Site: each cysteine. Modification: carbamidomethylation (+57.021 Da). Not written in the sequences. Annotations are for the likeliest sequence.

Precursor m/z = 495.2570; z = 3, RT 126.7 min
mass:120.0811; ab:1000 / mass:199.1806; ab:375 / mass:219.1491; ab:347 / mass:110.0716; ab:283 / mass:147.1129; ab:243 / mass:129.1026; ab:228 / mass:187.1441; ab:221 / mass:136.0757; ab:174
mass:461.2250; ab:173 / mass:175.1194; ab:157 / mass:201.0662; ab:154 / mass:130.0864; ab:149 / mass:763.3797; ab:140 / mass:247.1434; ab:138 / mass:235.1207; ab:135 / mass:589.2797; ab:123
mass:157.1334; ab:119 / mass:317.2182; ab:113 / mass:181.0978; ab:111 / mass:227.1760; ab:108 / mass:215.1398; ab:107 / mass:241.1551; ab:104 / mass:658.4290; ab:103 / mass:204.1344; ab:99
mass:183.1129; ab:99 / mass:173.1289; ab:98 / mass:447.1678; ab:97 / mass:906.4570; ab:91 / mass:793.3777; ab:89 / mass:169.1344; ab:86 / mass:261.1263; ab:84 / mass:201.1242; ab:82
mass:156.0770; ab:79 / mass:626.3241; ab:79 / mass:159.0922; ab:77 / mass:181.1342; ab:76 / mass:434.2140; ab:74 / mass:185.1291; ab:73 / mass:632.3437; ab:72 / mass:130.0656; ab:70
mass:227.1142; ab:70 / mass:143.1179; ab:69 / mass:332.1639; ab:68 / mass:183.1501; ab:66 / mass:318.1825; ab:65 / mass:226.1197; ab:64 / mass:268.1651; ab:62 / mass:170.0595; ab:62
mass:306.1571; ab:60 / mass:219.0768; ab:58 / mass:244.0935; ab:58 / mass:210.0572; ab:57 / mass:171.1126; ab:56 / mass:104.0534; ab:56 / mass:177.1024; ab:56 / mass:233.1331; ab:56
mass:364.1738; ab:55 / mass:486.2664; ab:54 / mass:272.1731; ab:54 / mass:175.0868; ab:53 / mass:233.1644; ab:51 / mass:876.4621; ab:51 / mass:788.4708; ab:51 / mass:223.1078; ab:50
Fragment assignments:
120.0811  immonium F
219.1491  a2
110.0716  immonium H
461.2250  y4
247.1434  b2
589.2797  y6
906.4570  y9
793.3777  y8
156.0770  y1
227.1142  y2
332.1639  int. ALM(ox)
318.1825  b3
226.1197  int. GAP
306.1571  int. APH
104.0534  immonium M
364.1738  y3
Peptide matches:
- FVALM(ox)LGFGAPHAH (confidence 0.99)
Modifications: oxidation on M5 | Mass error: +3.4 ppm | Share of listed intensity explained: 36% | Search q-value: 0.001 | Protein: Large ribosomal subunit protein mL37 (mrpl-37, O18199) | Residues: 419-432 | Protein's organism: Caenorhabditis elegans | Measured neutral mass: 1482.749 Da | Order not shown by the fragments: F1-V2, L4-M5, G7-F8, G9-A10

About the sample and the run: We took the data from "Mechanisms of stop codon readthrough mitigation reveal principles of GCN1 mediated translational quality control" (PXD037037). Species listed for the study: Caenorhabditis elegans and Homo sapiens. Digestion enzyme: trypsin. The fragmentation method was HCD, and the measurements were made on Q Exactive HF.